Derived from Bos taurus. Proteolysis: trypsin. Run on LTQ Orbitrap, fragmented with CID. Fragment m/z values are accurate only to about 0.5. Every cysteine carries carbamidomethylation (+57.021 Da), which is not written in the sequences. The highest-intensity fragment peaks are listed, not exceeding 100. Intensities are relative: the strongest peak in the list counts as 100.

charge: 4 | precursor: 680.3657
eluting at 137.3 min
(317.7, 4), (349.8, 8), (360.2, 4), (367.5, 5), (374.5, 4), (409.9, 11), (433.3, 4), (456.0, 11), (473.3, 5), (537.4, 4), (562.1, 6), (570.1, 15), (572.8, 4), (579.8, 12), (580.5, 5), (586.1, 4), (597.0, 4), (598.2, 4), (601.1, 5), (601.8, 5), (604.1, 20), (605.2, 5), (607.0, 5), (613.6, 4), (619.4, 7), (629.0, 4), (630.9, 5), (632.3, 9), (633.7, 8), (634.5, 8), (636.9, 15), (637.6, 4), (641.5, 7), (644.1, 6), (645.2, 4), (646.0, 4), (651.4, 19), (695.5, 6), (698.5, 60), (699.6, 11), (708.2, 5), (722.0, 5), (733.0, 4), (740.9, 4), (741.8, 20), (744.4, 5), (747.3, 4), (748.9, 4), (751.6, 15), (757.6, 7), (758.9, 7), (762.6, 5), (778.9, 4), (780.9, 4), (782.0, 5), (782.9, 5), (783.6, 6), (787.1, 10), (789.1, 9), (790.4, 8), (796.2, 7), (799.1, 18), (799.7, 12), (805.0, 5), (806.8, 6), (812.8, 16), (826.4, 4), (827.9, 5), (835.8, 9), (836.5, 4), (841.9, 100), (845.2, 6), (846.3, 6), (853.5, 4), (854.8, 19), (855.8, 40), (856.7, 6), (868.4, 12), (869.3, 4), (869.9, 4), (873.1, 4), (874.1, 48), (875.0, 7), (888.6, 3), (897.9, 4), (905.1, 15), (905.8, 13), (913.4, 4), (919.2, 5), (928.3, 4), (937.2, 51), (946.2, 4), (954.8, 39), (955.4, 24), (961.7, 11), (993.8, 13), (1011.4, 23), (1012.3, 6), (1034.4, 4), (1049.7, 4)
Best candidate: VPSAIHQLYLDSNRIEAIPSGYFK - firm
PTMs: none | Elemental formula: C125H192N32O36 | Calculated monoisotopic mass: 2717.4177 Da | Precursor error: +5.9 ppm | Matched intensity: 46% | Bonds covered: 10 of 23 | Precursor neutral mass: 2717.434 Da | Order not shown by the fragments: S3-Q7, S12-I15, E16-A17, P19-K24
Peak annotations: y6^2+ (349.8) | b17^3+ (636.9) | y6 (698.5) | y6 13C (699.6) | y13^2+ (741.8) | b14-18^2+ or y20^3+ (789.1) | y14^2+ (799.1) | y22^3+ (841.9) | b15^2+ (854.8) | y15^2+ (855.8) | y23^3+ (874.1) | y16^2+ (937.2) | b17^2+ (954.8) | y17^2+ (993.8) | y9 or b18^2+ (1011.4)